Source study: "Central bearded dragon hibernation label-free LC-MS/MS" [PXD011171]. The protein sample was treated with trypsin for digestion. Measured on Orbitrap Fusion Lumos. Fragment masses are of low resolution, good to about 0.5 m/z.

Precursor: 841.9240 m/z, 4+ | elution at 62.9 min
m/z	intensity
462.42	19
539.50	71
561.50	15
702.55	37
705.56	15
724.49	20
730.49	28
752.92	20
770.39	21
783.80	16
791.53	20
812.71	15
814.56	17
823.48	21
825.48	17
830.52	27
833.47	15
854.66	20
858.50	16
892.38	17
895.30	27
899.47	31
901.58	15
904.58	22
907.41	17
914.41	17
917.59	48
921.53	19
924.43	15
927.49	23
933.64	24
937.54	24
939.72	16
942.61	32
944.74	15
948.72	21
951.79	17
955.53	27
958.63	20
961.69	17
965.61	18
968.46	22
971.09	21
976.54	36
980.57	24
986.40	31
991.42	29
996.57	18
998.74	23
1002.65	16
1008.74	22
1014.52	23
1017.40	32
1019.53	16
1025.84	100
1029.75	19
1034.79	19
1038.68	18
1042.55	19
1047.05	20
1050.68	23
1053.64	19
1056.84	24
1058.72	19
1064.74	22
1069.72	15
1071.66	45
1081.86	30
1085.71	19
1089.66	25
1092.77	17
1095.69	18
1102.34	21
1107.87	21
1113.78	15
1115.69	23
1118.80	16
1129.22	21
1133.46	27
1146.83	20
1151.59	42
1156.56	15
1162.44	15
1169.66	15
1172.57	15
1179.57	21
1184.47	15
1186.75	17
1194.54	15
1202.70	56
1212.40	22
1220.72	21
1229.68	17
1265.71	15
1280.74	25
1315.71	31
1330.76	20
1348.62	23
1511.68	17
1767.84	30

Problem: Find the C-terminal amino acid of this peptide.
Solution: That is arginine (R).

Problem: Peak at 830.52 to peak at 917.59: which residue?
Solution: The residue matching the gap of 87.07 is serine (S), residue mass 87.03.

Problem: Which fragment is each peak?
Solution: y5 at 539.50, y6 at 702.55, y7 at 830.52, y8 at 917.59, y10 at 1151.59, y11 at 1280.74, y15 at 1767.84, y16++ at 948.72, y17++ at 976.54, y18++ at 1025.84, y21++ at 1212.40, b8 at 730.49, b10 at 942.61, b11 at 1071.66, b12 at 1202.70, b13 at 1315.71, b21++ at 1107.87, b11-H2O at 1053.64, b18-H2O++ at 904.58

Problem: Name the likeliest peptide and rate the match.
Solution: SLKSGDAAIVEMIPGKPMC[Carbamidomethyl]VESFSQYPPLGR (0.99)

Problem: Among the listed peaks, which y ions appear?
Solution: y5, y6, y7, y8, y10, y11, y15, y16, y17, y18 and y21.